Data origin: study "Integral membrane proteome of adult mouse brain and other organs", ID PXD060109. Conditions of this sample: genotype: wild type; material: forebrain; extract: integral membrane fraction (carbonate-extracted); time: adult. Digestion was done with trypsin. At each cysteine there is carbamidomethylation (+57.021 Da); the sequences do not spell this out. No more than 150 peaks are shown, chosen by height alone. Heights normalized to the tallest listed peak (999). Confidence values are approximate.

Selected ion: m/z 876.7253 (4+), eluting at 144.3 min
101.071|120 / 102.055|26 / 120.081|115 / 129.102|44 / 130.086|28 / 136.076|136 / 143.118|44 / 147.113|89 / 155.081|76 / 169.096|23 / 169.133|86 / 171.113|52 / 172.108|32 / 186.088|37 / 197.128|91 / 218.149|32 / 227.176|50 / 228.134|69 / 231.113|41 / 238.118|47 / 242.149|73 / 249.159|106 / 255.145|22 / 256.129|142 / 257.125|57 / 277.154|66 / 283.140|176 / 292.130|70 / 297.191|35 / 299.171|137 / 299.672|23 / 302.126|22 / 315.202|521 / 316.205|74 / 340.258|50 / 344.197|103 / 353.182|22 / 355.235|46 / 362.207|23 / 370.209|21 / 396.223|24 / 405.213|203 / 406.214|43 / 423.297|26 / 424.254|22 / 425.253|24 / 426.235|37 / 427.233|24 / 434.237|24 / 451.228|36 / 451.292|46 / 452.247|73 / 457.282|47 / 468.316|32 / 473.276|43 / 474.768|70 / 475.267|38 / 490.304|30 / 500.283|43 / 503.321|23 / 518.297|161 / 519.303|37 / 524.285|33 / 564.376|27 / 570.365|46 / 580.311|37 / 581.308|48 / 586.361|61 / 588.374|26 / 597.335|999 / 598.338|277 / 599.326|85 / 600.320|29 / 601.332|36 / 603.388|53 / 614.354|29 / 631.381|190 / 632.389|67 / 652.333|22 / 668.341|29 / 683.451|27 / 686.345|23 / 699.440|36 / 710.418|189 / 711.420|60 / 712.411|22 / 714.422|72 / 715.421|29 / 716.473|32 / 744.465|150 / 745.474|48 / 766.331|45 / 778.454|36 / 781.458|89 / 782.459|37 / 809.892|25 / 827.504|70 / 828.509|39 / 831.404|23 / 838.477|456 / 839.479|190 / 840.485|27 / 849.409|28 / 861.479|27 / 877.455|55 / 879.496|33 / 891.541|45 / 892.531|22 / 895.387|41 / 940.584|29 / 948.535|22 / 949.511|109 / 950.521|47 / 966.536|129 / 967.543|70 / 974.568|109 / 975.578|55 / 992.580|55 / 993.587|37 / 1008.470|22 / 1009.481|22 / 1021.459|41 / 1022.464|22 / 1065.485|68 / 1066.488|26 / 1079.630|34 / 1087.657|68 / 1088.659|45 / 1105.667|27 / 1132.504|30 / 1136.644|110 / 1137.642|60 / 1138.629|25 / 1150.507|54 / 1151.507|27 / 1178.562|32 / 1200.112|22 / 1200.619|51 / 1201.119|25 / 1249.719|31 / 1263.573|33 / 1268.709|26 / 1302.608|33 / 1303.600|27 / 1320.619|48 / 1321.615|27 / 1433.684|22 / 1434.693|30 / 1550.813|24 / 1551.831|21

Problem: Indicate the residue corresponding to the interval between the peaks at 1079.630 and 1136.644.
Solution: gap=57.014; residue=glycine (G); residue mass=57.021

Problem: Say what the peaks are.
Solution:
y6: 597.335
y3: 315.202
y9: 838.477
y6 iso1: 598.338
b3: 405.213
b5: 631.381
y9 iso1: 839.479
y7: 710.418
PGQ internal: 283.140
b4: 518.297
b6: 744.465
PGT internal: 256.129
y6²⁺: 299.171
Imm-Y: 136.076
y10: 966.536
Imm-Q: 101.071
Imm-F: 120.081
y12: 1136.644
y10-NH3: 949.511
b8-H2O: 974.568
a2: 249.159
PVF internal: 344.197
PV internal: 197.128
y1: 147.113
y8: 781.458
PV-CO internal: 169.133
PG internal: 155.081
y3 iso1: 316.205
QL internal: 242.149
PGTPV internal: 452.247
y10 iso1: 967.543
YQ internal: 292.130
b9-H2O: 1087.657
b5 iso1: 632.389
b2: 277.154
y7 iso1: 711.420
y12 iso1: 1137.642
QGA internal: 257.125
b8-H2O iso1: 975.578
b8: 992.580
a5: 603.388
LG internal: 171.113
y24²⁺ iso1: 1200.619
LL internal: 227.176
LLL internal: 340.258
b6 iso1: 745.474
y10-NH3 iso1: 950.521
PGT-H2O internal: 238.118
QLL internal: 355.235
b7: 891.541
b9-H2O iso1: 1088.659
LG-CO internal: 143.118
y1-H2O: 129.102
b3 iso1: 406.214
y5: 500.283
y8 iso1: 782.459
y6-NH3: 580.311
b8 iso1: 993.587
QG internal: 186.088
b4 iso1: 519.303
y4-NH3: 426.235
PGQPA internal: 451.228
y3-H2O: 297.191
y11: 1079.630
QLLL internal: 468.316
a6: 716.473
y2: 218.149
y13: 1249.719
a4: 490.304
b5-NH3: 614.354
y1-NH3: 130.086
y9 iso2: 840.485
b9: 1105.667
Imm-E: 102.055
y24²⁺ iso2: 1201.119
y16: 1550.813
y4-H2O: 425.253
LPGQ internal: 396.223
y6²⁺ iso1: 299.672
LFT internal: 362.207
PA internal: 169.096
PGTP internal: 353.182
y24²⁺: 1200.112
LQGA internal: 370.209

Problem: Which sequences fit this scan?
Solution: LYQLLLFTLPGTPVFSYGDELGLQGALPGQPAK (99%)

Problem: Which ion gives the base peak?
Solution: The peak at m/z 597.335 belongs to y6, i.e. the last 6 residues (PGQPAK), charge 1+.

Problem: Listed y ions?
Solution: y1, y2, y3, y5, y6, y7, y8, y9, y10, y11, y12, y13, y16 and y24.